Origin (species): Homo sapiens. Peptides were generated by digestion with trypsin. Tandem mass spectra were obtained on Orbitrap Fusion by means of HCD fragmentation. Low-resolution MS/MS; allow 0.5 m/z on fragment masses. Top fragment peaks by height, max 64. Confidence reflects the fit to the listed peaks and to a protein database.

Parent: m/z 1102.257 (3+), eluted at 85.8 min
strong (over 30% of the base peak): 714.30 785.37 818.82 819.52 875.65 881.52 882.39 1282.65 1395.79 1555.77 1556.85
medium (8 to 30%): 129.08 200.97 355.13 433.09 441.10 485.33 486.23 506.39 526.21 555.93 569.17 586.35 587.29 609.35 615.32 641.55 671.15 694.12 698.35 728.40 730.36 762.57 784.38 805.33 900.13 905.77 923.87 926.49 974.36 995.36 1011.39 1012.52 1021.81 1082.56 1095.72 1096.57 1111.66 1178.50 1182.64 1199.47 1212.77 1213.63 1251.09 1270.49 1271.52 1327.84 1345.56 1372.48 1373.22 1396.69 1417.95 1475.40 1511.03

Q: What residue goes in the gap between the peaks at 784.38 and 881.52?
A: Measured gap 97.14 versus residue mass 97.05: a match to proline (P).

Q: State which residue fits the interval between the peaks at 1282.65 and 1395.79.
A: The peaks are 113.14 apart, matching leucine or isoleucine (L/I) with residue mass 113.08.

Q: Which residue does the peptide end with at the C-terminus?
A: Arginine, symbol R.

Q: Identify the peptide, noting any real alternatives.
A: REVDDLGPEVGDIKIIPLYSTLPPQQQQR
Certainty: very high

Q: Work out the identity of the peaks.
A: a1 = 129.08 | b9²⁺ = 506.39 | b10²⁺ = 555.93 | b5 = 615.32 | b13²⁺ = 698.35 | b6 = 728.40 | b14²⁺ = 762.57 | y6 = 784.38 | b7 = 785.37 | b15²⁺ = 818.82 | b16²⁺ = 875.65 | y7 = 881.52 | b17²⁺ = 923.87 | y26³⁺ = 974.36 | b9 = 1011.39 | b9 iso1 = 1012.52 | a10 = 1082.56 | y9 = 1095.72 | y10 = 1182.64 | b12 = 1282.65 | y11 = 1345.56 | b13 = 1395.79 | b13 iso1 = 1396.69 | y13 = 1555.77 | y13 iso1 = 1556.85

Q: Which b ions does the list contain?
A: b5, b6, b7, b9, b10, b12, b13, b14, b15, b16 and b17.

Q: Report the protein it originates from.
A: ATP-dependent RNA helicase DHX15 (DHX15, O43143), residues 371 to 399.

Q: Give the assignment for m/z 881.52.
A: m/z 881.52 = y7; the last 7 residues (PPQQQQR), charge 1+.

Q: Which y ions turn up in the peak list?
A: y6, y7, y9, y10, y11, y13 and y26.